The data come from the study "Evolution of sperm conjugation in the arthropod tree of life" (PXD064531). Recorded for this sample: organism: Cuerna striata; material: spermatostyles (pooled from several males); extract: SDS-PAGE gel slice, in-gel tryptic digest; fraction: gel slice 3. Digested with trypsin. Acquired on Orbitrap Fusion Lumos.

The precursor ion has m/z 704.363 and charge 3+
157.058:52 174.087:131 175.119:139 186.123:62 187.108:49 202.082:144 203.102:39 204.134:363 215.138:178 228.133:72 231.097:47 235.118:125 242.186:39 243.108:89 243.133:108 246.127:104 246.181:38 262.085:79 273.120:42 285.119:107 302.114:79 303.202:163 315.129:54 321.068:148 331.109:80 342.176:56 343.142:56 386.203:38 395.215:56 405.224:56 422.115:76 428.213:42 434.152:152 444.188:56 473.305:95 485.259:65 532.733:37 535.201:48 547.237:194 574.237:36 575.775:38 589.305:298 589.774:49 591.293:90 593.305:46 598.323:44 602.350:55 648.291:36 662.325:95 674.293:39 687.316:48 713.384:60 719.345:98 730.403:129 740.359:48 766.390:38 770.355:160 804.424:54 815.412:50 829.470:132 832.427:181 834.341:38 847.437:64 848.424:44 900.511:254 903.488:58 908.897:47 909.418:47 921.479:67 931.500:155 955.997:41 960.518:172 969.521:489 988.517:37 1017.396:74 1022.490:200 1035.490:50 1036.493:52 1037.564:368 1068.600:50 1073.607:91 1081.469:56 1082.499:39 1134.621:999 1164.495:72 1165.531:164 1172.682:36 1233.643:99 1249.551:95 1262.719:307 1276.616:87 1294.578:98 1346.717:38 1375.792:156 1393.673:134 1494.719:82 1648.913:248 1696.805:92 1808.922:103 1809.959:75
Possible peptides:
- NSTC[Carbamidomethyl]C[Carbamidomethyl]IIKPHAVQEGLVGK (0.99)
Formula: C89H151N27O28S2
Calculated monoisotopic mass: 2110.0663 Da
Protein match: DM10 domain-containing protein (g.26667, A0A1B6FBE1)
Observed mass: 2110.067 Da
Stretches of unproven order: N1-S2, C5-I6, G15-L16, G18-K19
Assigned peaks: 174.087: a2, 186.123: y2-H2O, 187.108: y2-NH3, 202.082: b2, 204.134: y2, 285.119: b3-H2O, 303.202: y3, 315.129: int QEG, 405.224: int PHAV, 422.115: int TC[Carbamidomethyl]C[Carbamidomethyl], 428.213: int AVQE, 434.152: int C[Carbamidomethyl]C[Carbamidomethyl]I, 473.305: y5, 535.201: int TC[Carbamidomethyl]C[Carbamidomethyl]I, 547.237: int C[Carbamidomethyl]C[Carbamidomethyl]II, 602.350: y6, 662.325: int PHAVQE, 713.384: y7-NH3, 730.403: y7, 829.470: y8, 900.511: y9, 1037.564: y10, 1134.621: y11, 1262.719: y12, 1375.792: y13, 1648.913: y15, 1808.922: y16